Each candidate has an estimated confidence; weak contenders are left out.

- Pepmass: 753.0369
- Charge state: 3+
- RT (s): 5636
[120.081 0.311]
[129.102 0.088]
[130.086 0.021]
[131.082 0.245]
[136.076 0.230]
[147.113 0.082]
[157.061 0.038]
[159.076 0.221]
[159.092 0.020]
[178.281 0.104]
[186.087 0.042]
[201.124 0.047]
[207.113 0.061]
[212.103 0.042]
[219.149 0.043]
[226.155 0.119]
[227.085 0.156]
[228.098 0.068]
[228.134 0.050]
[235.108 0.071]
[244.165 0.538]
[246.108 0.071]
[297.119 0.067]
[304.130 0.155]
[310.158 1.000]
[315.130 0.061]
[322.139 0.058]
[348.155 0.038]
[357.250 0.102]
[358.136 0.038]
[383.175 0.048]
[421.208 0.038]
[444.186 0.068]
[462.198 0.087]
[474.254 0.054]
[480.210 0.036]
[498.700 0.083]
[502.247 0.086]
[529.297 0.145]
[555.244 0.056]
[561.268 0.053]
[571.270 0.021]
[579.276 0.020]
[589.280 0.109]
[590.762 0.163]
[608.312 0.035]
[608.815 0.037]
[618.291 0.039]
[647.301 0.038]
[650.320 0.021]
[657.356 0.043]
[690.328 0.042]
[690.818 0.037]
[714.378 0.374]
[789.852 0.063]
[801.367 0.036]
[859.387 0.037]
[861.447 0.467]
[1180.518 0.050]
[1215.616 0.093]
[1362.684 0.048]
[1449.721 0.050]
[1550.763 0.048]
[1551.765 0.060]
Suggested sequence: SASSFVQTSFK(+226.08)FGQGDLPK - 90%
Modifications: biotinylation on K11 | Mass error: +0.2 ppm | Matched intensity: 63% | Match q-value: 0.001 | Source protein: E3 SUMO-protein ligase RanBP2 (Ranbp2, Q9ERU9) | Protein's organism: Mus musculus
Annotation: 244.165 = y2, 861.447 = y8, 714.378 = y7, 120.081 = immonium F, 131.082 = a2, 159.076 = b2, 304.130 = internal SSF-H2O, 529.297 = y5, 226.155 = y2-H2O, 589.280 = internal SFK(+226.08), 357.250 = y3, 1215.616 = y9, 129.102 = y1-H2O, 462.198 = b5-H2O, 502.247 = internal FK(+226.08), 147.113 = y1, 246.108 = b3, 235.108 = internal SF, 228.098 = b3-H2O, 207.113 = internal SF-CO, 315.130 = b4-H2O, 1551.765 = y12 isotope, 322.139 = internal SSF, 474.254 = internal FK(+226.08)-CO, 561.268 = b6-H2O, 1449.721 = y11, 228.134 = internal VQ, 1362.684 = y10, 1550.763 = y12, 657.356 = y6, 690.328 = internal TSFK(+226.08), 186.087 = internal GQ, 358.136 = internal GQGD, 421.208 = internal SSFV, 608.815 = y9^2+ isotope, 480.210 = b5, 608.312 = y9^2+, 571.270 = internal SFK(+226.08)-H2O, 130.086 = y1-NH3, 579.276 = b6

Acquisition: Source species: Mus musculus. Proteins were digested with trypsin. MS instrument: LTQ Orbitrap | fragmentation: HCD.